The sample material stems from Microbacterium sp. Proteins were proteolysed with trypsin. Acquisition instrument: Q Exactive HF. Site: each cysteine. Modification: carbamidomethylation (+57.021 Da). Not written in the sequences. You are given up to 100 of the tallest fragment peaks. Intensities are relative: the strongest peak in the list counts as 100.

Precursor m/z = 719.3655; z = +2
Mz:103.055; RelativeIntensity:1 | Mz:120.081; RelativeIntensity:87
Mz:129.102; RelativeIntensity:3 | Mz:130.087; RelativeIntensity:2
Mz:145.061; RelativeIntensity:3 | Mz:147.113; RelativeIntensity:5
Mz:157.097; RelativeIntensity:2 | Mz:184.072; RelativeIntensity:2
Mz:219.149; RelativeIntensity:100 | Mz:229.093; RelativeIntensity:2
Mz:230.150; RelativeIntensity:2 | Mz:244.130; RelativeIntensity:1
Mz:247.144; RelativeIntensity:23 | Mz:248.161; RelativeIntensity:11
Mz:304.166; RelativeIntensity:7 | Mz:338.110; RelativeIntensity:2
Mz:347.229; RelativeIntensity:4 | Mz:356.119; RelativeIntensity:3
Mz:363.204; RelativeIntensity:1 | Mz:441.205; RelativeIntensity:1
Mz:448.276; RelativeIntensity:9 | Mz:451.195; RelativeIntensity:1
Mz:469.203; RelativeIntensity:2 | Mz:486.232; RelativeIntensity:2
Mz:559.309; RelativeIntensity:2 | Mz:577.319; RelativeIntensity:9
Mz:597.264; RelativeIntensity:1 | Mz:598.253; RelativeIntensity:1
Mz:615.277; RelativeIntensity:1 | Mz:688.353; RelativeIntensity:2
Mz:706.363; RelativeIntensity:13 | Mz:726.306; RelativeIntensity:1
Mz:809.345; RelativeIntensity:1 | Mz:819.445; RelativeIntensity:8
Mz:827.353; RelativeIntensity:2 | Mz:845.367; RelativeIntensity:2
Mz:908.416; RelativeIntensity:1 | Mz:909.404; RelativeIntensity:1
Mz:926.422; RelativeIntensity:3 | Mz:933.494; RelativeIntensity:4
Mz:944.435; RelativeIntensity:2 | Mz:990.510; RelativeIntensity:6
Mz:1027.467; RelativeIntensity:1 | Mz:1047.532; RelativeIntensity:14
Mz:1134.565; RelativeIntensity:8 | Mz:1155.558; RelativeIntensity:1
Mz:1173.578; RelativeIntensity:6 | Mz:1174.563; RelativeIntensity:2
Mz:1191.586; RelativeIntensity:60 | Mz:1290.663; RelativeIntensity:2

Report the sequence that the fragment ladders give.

With a charge of 2+, the precursor at m/z 719.3655 amounts to 1436.716 Da as a neutral molecule.

The y ladder begins at 19.018 (water plus a proton) and is read from the C-terminus:
y1 147.113: +128.095 = K
y2 248.161: +101.048 = T
y3 347.229: +99.068 = V
y4 448.276: +101.047 = T
y5 577.319: +129.043 = E
y6 706.363: +129.044 = E
y7 819.445: +113.082 = L/I
y8 933.494: +114.049 = N
y9 990.510: +57.016 = G
y10 1047.532: +57.022 = G
y11 1134.565: +87.033 = S
y12 1191.586: +57.021 = G
y13 1290.663: +99.077 = V
From the final y ion to the whole peptide (MH+): 147.06 = F

Reading the b ions from the N-terminus, with a proton (1.007) as the start:
b2 247.144: +246.137 = a gap (could be F + V, in either order)
b3 304.166: +57.022 = G

The spectrum is assigned to FVGSGGNLEETVTK, calculated mass 1436.715 Da. Note that the steps do not separate L from I.

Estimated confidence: secure
Peaks accounted for:
120.081,F immonium
129.102,y1-H2O+
130.087,y1-NH3+
145.061,internal GS
147.113,y1+
157.097,internal VG
219.149,a2+
229.093,internal GGN
230.150,y2-H2O+
244.130,internal VGS
247.144,b2+
248.161,y2+
304.166,b3+
347.229,y3+
448.276,y4+
559.309,y5-H2O+
577.319,y5+
688.353,y6-H2O+
706.363,y6+
819.445,y7+
933.494,y8+
990.510,y9+
1047.532,y10+
1134.565,y11+
1173.578,y12-H2O+
1174.563,y12-NH3+
1191.586,y12+
1290.663,y13+